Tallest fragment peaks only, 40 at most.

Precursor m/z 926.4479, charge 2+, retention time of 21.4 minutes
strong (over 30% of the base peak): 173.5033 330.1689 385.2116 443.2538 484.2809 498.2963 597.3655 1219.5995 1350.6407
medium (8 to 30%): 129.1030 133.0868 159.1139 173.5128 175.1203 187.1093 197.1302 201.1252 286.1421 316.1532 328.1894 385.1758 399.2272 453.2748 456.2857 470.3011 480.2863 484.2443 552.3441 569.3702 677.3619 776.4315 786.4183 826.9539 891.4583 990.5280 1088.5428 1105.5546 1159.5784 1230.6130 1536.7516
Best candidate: SVESVMNDVDVSSQLSR (prob. 99%)
Modified residues: none; Chemical formula: C74H126N22O31S; Intensity explained: 25%; Backbone bonds with an ion: 10 of 16; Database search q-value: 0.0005; Protein match: Heat shock protein homolog SSE1 (SSE1, P32589); Taxon: Saccharomyces cerevisiae; Observed mass: 1850.881 Da; Cleavage: one end was not made by the enzyme; Stretches of unproven order: S1-V2, S4-V5, S12-S16
Annotated peaks:
- 1350.6407: y12
- 1219.5995: y11
- 891.4583: y8
- 677.3619: y6
- 159.1139: a2
- 187.1093: b2
- 484.2443: b5-H2O
- 990.5280: y9
- 385.1758: b4-H2O
- 1105.5546: y10
- 175.1203: y1
- 316.1532: b3
- 776.4315: y7
- 1536.7516: y14

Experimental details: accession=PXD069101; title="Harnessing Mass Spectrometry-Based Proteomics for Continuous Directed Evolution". Organism: Saccharomyces cerevisiae. Sample conditions: method: nano C18 LC, Orbitrap Fusion DDA, label-free. The protein sample was treated with trypsin for digestion. The fragmentation method was HCD.